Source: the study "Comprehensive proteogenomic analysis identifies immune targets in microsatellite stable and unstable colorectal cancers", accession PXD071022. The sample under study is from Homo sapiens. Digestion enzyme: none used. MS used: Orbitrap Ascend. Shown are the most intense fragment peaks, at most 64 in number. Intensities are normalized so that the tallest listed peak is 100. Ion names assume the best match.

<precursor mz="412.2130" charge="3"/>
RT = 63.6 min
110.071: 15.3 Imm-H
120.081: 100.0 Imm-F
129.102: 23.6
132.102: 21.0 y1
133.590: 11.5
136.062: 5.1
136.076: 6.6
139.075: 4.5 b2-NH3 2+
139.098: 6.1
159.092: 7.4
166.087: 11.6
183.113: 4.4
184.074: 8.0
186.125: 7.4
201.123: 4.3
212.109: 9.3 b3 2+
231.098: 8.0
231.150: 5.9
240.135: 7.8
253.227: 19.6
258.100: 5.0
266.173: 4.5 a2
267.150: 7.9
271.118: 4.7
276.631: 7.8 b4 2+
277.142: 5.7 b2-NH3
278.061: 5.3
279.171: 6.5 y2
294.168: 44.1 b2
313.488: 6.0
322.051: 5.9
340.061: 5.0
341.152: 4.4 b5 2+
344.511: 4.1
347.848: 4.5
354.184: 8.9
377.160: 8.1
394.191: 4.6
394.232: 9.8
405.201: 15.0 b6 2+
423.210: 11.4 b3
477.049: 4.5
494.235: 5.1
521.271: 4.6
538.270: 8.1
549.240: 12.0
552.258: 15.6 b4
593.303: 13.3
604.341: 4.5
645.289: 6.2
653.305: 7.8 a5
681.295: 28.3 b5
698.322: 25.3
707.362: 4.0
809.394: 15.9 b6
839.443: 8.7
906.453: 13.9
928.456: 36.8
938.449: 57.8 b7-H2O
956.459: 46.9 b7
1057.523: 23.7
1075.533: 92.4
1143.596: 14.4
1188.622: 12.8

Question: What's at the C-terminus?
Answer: L/I, that is, leucine or isoleucine.

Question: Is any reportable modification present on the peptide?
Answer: No, nothing to report.

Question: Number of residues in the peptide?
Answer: Residues: 9.

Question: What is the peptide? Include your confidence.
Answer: RHEEEKFFL [high, 99%]

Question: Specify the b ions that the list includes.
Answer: b2, b3, b4, b5, b6 and b7.

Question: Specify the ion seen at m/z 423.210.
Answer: The ion b3 accounts for m/z 423.210: the first 3 residues (RHE), charge 1+.

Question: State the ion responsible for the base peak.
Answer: The signal at m/z 120.081 corresponds to Imm-F, namely the immonium ion of phenylalanine.